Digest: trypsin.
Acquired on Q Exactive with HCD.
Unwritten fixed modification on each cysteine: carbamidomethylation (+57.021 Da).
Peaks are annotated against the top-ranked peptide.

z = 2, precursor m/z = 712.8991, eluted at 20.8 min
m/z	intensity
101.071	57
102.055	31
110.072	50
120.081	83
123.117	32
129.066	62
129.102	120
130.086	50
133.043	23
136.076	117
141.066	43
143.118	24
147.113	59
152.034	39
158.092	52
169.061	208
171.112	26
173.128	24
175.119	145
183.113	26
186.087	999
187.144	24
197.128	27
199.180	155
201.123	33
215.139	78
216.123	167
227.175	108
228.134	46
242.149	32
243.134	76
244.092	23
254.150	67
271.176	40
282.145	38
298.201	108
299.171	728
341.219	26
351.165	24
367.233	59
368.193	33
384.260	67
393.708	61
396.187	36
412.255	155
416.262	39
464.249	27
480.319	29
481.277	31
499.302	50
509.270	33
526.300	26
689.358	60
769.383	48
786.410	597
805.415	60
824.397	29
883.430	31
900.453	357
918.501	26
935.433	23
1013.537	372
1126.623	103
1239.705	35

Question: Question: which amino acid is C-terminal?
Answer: Arginine, R.

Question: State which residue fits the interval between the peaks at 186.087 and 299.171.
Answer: Difference 113.084, in line with leucine or isoleucine (L/I) (residue mass 113.084).

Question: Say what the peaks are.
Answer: y1 (175.119); y3 (416.262); y6 (689.358); y7 (786.410); y7^2+ (393.708); y8 (900.453); y9 (1013.537); y10 (1126.623); y11 (1239.705); b2 (186.087); b3 (299.171); b4 (412.255); y7-NH3 (769.383); y8-NH3 (883.430); b2-NH3 (169.061); b3-NH3 (282.145); a2 (158.092); a3 (271.176); a4 (384.260); int LI-CO (199.180); int LI (227.175); int IN (228.134); int QL (242.149); int IIN (341.219); Imm-Q (101.071); Imm-E (102.055)

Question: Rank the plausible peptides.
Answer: GQLIINPGSEQIR
Reliability: confident, 99%

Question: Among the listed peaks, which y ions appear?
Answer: y1, y3, y6, y7, y8, y9, y10 and y11.

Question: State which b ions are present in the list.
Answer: b2, b3 and b4.

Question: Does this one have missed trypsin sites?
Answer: No missed sites.

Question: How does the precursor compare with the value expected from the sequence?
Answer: The m/z calculates to 712.8964, so the error is +3.7 ppm.